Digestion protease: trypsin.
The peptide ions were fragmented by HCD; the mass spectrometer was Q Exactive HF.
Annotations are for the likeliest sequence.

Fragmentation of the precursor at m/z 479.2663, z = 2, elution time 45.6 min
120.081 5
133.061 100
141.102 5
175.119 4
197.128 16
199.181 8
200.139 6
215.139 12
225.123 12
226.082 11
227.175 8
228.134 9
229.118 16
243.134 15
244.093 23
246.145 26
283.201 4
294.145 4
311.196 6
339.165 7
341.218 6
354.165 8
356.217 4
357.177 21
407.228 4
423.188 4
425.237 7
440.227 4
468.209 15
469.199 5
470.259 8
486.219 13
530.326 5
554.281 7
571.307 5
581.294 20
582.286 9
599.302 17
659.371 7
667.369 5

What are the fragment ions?
133.061 (y1), 246.145 (y2), 243.134 (b2), 486.219 (b4), 599.302 (b5), 228.134 (y2-H2O), 229.118 (y2-NH3), 341.218 (y3-H2O), 225.123 (b2-H2O), 354.165 (b3-H2O), 468.209 (b4-H2O), 581.294 (b5-H2O), 215.139 (a2), 571.307 (a5), 470.259 (prec-H2O^2), 199.181 (internal-LI-CO), 226.082 (internal-EN-H2O), 227.175 (internal-LI), 244.093 (internal-EN), 339.165 (internal-IEN-H2O), 357.177 (internal-IEN)

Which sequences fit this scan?
EIENLILN
Confidence in the match: secure, 99%